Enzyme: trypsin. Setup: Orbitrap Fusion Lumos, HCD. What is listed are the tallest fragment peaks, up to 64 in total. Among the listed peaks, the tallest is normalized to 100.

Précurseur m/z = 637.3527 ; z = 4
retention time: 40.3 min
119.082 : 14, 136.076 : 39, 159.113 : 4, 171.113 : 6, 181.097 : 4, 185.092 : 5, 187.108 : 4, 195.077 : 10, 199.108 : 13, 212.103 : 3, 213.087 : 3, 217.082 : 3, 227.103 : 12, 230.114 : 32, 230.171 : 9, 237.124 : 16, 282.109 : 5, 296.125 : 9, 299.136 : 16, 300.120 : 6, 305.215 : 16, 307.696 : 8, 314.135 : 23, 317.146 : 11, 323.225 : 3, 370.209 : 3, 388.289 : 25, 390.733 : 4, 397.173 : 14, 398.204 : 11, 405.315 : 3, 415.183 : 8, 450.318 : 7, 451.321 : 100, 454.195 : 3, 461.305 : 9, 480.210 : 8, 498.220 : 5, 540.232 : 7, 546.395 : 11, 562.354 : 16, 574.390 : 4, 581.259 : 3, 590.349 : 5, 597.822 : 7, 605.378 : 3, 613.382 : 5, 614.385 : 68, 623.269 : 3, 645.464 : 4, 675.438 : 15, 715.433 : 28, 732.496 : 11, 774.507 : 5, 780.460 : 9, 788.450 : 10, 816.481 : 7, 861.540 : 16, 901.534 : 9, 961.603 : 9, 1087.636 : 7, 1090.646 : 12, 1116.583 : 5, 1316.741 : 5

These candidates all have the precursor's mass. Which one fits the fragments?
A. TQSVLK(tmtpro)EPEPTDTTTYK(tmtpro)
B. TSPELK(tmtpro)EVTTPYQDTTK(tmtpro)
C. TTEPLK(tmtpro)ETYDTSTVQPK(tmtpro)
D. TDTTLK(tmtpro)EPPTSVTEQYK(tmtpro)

Candidate A, TQSVLK(tmtpro)EPEPTDTTTYK(tmtpro). Number of matched b and y ions: 10 for A, 2 for B, 1 for C and 4 for D.

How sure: 0.99
Interpreted peaks: y1 at 451.321, y2 at 614.385, y2++ at 307.696, y3 at 715.433, y4 at 816.481, b2 at 230.114, b3 at 317.146, b6 at 961.603, b7 at 1090.646, b9 at 1316.741, y7-NH3 at 1116.583, b2-H2O at 212.103, b2-NH3 at 213.087, b3-H2O at 299.136, b3-NH3 at 300.120, b4-H2O at 398.204, int(SV-CO) at 159.113, int(PT-CO) at 171.113, int(PT-H2O) at 181.097, int(SV) at 187.108, int(PT) at 199.108, int(TD) at 217.082, int(EP) at 227.103, int(PTD-H2O) at 296.125, int(PTD) at 314.135, int(PTDT) at 415.183, int(PEPTD) at 540.232, int(LK(tmtpro)) at 546.395, int(K(tmtpro)E) at 562.354, int(VLK(tmtpro)) at 645.464, int(LK(tmtpro)E) at 675.438, int(SVLK(tmtpro)) at 732.496, int(VLK(tmtpro)E) at 774.507, int(K(tmtpro)EPE) at 788.450, Y immonium at 136.076, intact tag at 305.215